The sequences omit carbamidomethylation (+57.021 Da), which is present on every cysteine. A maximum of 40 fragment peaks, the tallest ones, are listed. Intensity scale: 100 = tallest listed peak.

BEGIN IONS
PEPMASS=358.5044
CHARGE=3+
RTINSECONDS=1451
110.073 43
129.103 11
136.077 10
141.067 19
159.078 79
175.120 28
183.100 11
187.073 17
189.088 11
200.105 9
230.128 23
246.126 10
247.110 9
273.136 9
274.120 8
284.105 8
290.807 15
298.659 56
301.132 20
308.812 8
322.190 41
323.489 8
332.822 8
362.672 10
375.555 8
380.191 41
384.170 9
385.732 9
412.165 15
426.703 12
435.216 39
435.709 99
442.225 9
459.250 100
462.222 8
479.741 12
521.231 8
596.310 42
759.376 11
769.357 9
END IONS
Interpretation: DAQYHHFR
Assignment confidence: 0.99
Modified residues: none
Formula: C48H64N16O13
Protein match: Galectin-7 (LGALS7, P47929)
Species: Homo sapiens
Observed mass: 1072.491 Da
Marked peaks:
y1: 175.120
y2: 322.190
y3: 459.250
y3++: 230.128
y4: 596.310
y4++: 298.659
y5: 759.376
y5++: 380.191
y7++: 479.741
b2: 187.073
y3-NH3: 442.225
y6-NH3++: 435.709
a2: 159.078
internal AQ: 200.105
internal YH-CO: 273.136
internal YH: 301.132
immonium H: 110.073
immonium Y: 136.077

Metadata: In terms of species, the sample is from Homo sapiens. Method used for fragmentation: HCD.